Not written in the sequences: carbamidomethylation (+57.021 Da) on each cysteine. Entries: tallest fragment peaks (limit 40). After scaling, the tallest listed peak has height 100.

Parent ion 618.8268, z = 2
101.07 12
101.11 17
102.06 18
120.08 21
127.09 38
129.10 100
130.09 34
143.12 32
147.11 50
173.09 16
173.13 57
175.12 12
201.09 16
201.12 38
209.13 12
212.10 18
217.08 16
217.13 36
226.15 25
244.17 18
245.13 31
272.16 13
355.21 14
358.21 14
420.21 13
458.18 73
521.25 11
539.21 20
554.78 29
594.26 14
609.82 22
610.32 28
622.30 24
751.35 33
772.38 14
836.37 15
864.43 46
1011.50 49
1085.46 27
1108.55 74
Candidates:
1. KPFLETTSGEK	high, 99%
PTMs: none
Elemental formula: C55H89N13O19
Theoretical neutral mass: 1235.6398 Da
Mass error: -0.6 ppm
Intensity explained: 61%
Cleavages seen: 8 of 10
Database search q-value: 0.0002
Peak labels: a1 = 101.11 | imm E = 102.06 | imm F = 120.08 | y1-H2O = 129.10 | y1-NH3 = 130.09 | y1 = 147.11 | b2-NH3 = 209.13 | int PF-CO = 217.13 | b2 = 226.15 | int PF = 245.13 | b3-H2O = 355.21 | int PFL = 358.21 | y4 = 420.21 | y5 = 521.25 | y10(2+) = 554.78 | p-H2O(2+) = 609.82 | p-NH3(2+) = 610.32 | y6 = 622.30 | y7 = 751.35 | y8 = 864.43 | y9 = 1011.50 | y10 = 1108.55

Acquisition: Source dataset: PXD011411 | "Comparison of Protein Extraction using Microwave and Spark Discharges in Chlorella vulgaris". Source organism: Chlorella vulgaris. Sample details: material: whole cells; treatment: spark discharge; extract: pellet; time: directly processed. Peptides were produced with trypsin as the protease. Fragmentation: HCD; instrument: Q Exactive.